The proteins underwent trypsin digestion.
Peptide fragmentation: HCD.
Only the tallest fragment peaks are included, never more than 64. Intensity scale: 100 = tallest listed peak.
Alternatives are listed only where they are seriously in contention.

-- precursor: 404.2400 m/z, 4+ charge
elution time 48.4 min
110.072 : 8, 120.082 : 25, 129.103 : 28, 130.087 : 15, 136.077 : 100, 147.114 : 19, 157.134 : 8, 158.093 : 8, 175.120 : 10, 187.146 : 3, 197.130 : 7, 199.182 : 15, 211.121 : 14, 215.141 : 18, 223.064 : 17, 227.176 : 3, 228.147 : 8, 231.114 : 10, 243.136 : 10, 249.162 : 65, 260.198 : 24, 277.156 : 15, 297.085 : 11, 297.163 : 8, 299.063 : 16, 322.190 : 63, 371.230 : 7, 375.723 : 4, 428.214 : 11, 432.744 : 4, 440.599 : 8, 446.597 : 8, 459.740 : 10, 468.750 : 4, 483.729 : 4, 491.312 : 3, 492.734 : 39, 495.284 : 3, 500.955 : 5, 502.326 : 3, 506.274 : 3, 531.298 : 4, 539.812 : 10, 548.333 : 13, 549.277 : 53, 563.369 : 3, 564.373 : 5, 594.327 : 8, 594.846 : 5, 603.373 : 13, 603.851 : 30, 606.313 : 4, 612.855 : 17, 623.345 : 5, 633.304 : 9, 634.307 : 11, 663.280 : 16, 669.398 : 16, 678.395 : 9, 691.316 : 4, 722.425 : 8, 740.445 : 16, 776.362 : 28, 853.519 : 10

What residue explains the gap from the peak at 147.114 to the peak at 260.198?
Subtraction gives 113.084, which matches the residue mass of leucine or isoleucine (L/I) (113.084).

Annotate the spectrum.
y1 147.114, y2 260.198, y4 502.326, y5 603.373, y7 853.519, y8(2+) 491.312, y9(2+) 548.333, y10(2+) 612.855, y11(2+) 669.398, y11(3+) 446.597, y12(3+) 500.955, b2 277.156, y1-18 129.103, y1-17 130.087, y3-18 371.230, y6-18 722.425, y10-18(2+) 603.851, a2 249.162, internal TL-28 187.146, internal TL-18 197.130, internal TL 215.141, internal LE 243.136, imm(H) 110.072, imm(Y) 136.077

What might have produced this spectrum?
LYLENKIHTLELK (almost certain, 99%)

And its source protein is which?
Cell cycle and apoptosis regulator protein 2 (CCAR2, Q8N163), residues 827 to 839.

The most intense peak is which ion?
m/z 136.077 is labelled imm(Y), which refers to the immonium ion of tyrosine.